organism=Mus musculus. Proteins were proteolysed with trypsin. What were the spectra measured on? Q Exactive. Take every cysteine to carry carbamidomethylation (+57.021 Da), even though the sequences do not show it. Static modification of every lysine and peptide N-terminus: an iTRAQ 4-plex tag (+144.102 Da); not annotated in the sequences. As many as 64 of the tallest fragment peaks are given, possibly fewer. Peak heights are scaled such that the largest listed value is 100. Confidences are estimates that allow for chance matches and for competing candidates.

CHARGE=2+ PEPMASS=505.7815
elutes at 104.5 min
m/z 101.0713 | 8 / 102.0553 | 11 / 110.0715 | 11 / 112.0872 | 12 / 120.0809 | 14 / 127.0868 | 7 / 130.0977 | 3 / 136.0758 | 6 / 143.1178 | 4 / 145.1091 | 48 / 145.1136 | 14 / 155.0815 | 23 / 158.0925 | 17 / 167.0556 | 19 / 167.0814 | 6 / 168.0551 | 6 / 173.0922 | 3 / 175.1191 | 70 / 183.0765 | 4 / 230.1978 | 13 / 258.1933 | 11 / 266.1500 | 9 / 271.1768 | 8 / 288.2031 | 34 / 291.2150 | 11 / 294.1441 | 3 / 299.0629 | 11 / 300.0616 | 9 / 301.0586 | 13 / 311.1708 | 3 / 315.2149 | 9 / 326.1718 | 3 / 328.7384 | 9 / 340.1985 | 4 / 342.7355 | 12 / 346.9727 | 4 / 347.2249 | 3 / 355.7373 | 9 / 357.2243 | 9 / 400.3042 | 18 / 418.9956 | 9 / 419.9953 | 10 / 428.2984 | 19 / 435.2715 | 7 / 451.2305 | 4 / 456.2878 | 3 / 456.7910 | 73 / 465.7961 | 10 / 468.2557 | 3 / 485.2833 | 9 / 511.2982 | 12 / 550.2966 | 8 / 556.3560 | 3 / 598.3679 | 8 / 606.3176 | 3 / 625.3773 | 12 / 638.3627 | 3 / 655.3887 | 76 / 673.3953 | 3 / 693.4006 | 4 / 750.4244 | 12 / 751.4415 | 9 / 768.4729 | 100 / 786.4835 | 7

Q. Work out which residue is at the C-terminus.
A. R (arginine).

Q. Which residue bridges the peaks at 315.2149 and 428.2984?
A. The peaks are 113.0835 apart, matching leucine or isoleucine (L/I) with residue mass 113.0841.

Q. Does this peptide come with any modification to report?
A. Yes. What should be reported: phosphorylation on S5.

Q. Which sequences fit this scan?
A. LGLQS(+79.97)LR - confident

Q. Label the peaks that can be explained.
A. [(101.07, "immonium Q"), (112.09, "immonium R-NH3"), (145.11, "intact tag"), (158.09, "y1-NH3"), (175.12, "y1"), (230.20, "a1"), (258.19, "b1"), (271.18, "y2-NH3"), (288.20, "y2"), (315.21, "b2"), (357.22, "y3-H3PO4"), (400.30, "a3"), (428.30, "b3"), (456.79, "precursor-H3PO4^2+"), (485.28, "y4-H3PO4"), (556.36, "b4"), (598.37, "y5-H3PO4"), (625.38, "b5-H3PO4"), (655.39, "y6-H3PO4")]

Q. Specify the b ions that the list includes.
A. b1, b2, b3 and b4.

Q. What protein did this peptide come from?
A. ADP-ribosylation factor 4 (Arf4, P61750), residues 143 to 149.

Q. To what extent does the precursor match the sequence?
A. Theory gives m/z 505.7794; the error is then +4.1 ppm.